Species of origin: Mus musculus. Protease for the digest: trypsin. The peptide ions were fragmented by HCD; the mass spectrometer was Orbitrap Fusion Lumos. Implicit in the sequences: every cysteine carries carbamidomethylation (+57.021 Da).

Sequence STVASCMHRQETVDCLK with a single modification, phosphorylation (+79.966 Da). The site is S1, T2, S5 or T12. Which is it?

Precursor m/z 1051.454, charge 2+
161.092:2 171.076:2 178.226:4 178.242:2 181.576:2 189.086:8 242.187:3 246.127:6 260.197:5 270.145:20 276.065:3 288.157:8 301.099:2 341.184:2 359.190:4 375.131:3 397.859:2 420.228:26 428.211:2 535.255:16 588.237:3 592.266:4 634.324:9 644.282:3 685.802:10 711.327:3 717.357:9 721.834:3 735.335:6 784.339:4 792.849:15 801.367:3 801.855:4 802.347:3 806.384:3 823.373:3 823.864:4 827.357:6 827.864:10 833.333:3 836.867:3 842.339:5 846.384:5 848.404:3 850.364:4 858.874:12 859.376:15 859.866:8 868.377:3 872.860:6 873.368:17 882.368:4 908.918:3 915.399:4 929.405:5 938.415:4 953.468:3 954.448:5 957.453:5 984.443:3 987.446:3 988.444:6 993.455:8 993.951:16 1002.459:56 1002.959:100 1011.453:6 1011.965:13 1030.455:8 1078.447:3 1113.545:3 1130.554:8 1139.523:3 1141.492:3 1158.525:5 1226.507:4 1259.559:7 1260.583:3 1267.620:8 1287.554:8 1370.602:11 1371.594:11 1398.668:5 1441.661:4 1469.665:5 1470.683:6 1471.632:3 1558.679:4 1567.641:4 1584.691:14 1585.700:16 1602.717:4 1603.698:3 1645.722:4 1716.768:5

Result: site T12, STVASCMHRQET[Phospho]VDCLK. ion(s): b9 at 1030.455, b10 at 1158.525 and b11 at 1287.554 | fits: T12 | does not fit: S5. Ion(s) b2 at 189.086, b9 at 1030.455 and b11 at 1287.554: match for T12, no match for T2. A modification at T12 accounts for b2 at 189.086, b9 at 1030.455 and b11 at 1287.554, whereas one at S1 does not.

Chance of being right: 99%
Marked peaks: 1002.959 -> prec-98^2 13C, 1002.459 -> prec-98^2, 420.228 -> y3, 270.145 -> b3-18, 535.255 -> y4, 1585.700 -> b14-98 13C, 792.849 -> b14-98^2, 1584.691 -> b14-98, 1371.594 -> b12-98 13C, 1370.602 -> b12-98, 685.802 -> b12-98^2, 634.324 -> y5, 717.357 -> y6-98, 1130.554 -> y9-98, 1030.455 -> b9, 189.086 -> b2, 1267.620 -> y10-98, 1287.554 -> b11, 288.157 -> b3, 1259.559 -> a11, 872.860 -> b15-98^2, 735.335 -> b13-98^2, 260.197 -> y2, 1716.768 -> y14-98, 1158.525 -> b10, 929.405 -> b16-98^2, 1398.668 -> y11-98, 1469.665 -> b13-98, 1567.641 -> b13, 1645.722 -> y13-98, 359.190 -> b4, 1558.679 -> y12-98, 1141.492 -> b10-17, 276.065 -> internal DC, 375.131 -> internal VDC, 644.282 -> b11^2, 833.333 -> b14-17^2, 823.373 -> y13-98^2, 242.187 -> y2-18, 171.076 -> b2-18, 428.211 -> b5-18, 341.184 -> b4-18, 161.092 -> a2